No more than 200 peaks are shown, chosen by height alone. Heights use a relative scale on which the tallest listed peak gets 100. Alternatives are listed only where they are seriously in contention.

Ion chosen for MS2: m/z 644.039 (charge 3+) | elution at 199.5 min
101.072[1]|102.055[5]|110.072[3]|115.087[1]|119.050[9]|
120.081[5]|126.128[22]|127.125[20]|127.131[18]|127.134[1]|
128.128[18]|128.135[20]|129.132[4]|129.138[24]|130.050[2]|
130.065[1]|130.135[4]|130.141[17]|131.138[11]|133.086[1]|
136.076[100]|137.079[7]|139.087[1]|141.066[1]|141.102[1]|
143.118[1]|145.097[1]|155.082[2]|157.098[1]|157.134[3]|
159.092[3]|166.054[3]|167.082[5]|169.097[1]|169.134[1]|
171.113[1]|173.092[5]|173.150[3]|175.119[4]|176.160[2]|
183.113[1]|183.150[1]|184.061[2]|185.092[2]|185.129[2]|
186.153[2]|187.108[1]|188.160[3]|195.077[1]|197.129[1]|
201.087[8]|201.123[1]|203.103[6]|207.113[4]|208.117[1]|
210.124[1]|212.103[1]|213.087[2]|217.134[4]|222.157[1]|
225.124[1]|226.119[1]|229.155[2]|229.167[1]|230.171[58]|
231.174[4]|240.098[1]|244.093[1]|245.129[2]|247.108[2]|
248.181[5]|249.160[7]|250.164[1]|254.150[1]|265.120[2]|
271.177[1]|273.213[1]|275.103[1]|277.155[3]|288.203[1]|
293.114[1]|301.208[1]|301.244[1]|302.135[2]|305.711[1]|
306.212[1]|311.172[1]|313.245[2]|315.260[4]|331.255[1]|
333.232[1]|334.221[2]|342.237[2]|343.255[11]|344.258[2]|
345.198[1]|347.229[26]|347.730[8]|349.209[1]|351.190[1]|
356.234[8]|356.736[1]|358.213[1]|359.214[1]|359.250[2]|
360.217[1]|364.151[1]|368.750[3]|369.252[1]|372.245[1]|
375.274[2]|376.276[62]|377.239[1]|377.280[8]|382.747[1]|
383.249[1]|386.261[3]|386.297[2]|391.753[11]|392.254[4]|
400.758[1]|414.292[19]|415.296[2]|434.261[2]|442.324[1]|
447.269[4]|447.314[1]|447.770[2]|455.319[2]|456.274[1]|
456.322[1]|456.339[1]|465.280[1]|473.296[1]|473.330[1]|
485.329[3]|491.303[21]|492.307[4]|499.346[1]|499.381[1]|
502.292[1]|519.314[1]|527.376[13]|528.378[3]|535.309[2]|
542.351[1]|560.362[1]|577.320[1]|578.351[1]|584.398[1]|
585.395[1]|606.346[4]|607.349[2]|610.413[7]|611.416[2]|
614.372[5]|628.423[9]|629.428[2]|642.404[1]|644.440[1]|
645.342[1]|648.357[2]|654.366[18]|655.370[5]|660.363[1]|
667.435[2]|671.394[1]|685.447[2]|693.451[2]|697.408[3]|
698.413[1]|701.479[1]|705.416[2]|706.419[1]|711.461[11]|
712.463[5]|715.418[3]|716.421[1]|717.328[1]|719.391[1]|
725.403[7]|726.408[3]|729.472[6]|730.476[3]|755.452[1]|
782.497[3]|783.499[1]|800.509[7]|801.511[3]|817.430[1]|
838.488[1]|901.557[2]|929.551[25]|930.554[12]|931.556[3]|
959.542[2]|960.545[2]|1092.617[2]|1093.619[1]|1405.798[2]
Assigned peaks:
376.276 y1
491.303 y2
654.366 y3
725.403 y4
838.488 y5
343.255 b1
414.292 b2
527.376 b3
628.423 b4
729.472 b5
800.509 b6
929.551 b7
1092.617 b8
359.250 y1-NH3
473.296 y2-H2O
610.413 b4-H2O
711.461 b5-H2O
782.497 b6-H2O
315.260 a1
386.297 a2
499.381 a3
701.479 a5
901.557 a7
145.097 int(TA-CO)
155.082 int(TA-H2O)
157.134 int(AL-CO)
173.092 int(TA)
185.092 int(TT-H2O)
185.129 int(AL)
201.087 int(AE)
203.103 int(TT)
249.160 int(YL-CO)
265.120 int(EY-CO)
275.103 int(EY-H2O)
277.155 int(YL)
293.114 int(EY)
302.135 int(TAE)
364.151 int(AEY)
102.055 immonium E
136.076 immonium Y
230.171 whole tag
126.128 reporter
127.125 reporter
127.131 reporter
127.134 reporter
128.128 reporter
128.135 reporter
129.132 reporter
129.138 reporter
130.135 reporter
130.141 reporter
131.138 reporter
137.079 immonium Y 13C
231.174 whole tag 13C
250.164 int(YL-CO) 13C
344.258 b1 13C
377.280 y1 13C
415.296 b2 13C
492.307 y2 13C
528.378 b3 13C
611.416 b4-H2O 13C
629.428 b4 13C
655.370 y3 13C
712.463 b5-H2O 13C
726.408 y4 13C
730.476 b5 13C
783.499 b6-H2O 13C
801.511 b6 13C
930.554 b7 13C
931.556 b7 13C2
1093.619 b8 13C
Leading candidate: (tmt)-IALTTAEYLAYDK(tmt) [99%]
Modifications: a TMT 6/10/11-plex tag on the N-terminus and a TMT 6/10/11-plex tag on K13
Elemental formula: C84[13C]8H146N16[15N]2O26
Cleavages seen: 12 of 12
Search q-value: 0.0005
Neutral mass: 1929.095 Da
Order not shown by the fragments: none

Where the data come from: The biological source of the sample is Emiliania huxleyi. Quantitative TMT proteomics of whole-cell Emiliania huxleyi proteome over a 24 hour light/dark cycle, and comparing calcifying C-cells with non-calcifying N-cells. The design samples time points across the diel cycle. For digestion, trypsin was used. Instrument and fragmentation method: Q Exactive HF, HCD.